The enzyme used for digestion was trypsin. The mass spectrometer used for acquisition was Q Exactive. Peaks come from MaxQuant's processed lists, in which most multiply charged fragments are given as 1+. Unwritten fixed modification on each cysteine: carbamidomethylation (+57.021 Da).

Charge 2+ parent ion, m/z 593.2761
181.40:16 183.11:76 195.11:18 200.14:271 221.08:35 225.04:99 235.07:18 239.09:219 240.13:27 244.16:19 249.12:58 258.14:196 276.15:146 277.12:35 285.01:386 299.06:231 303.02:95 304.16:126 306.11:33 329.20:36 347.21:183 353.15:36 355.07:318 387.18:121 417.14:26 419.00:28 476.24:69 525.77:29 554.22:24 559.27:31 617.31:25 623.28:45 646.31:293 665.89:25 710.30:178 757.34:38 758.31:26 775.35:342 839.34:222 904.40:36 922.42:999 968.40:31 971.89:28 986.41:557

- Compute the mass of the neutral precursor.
  Result 1184.538 Da; calc: (m/z − 1.00728) × 2.

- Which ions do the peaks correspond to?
  m/z 276.15: y2
m/z 476.24: y4
m/z 623.28: y5
m/z 839.34: y7
m/z 986.41: y8
m/z 200.14: b2
m/z 347.21: b3
m/z 258.14: y2-H2O
m/z 387.18: y3-H2O
m/z 559.27: y5-CH4SO
m/z 646.31: y6-CH4SO
m/z 775.35: y7-CH4SO
m/z 922.42: y8-CH4SO
m/z 968.40: y8-H2O
m/z 183.11: b2-NH3
m/z 329.20: b3-H2O
m/z 306.11: int SM[+15.9949]A

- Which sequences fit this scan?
  AKFESM[+15.9949]AEEK 0.99

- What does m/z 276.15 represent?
  The peak at m/z 276.15 is y2: the last 2 residues (EK), charge 1+.